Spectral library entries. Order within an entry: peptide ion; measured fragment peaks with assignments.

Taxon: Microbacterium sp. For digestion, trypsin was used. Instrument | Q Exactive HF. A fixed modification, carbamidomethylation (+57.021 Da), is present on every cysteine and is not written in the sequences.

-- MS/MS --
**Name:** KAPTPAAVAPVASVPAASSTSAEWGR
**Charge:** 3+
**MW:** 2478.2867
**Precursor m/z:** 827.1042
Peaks
197.129=4%[internal PV]  232.141=4%[y2]
240.133=10%[internal PAA]  268.165=3%[internal VAP]
275.826=2%  337.187=16%
339.203=3%[internal PAAV]  418.220=5%[y3]
608.338=3%  637.367=3%[b7]
705.332=4%[y6]  736.426=5%[b8]
806.373=4%[y7]  807.478=21%[b9]
808.464=3%  893.407=10%[y8]
980.446=12%[y9]  1003.602=3%[b11]
1051.473=10%[y10]  1122.533=7%[y11]
1143.645=22%[b13-H2O]  1161.659=4%[b13]
1201.551=3%[y12-H2O]  1219.571=100%[y12]
1260.747=14%[b14]  1261.726=8%
Conf.: very strong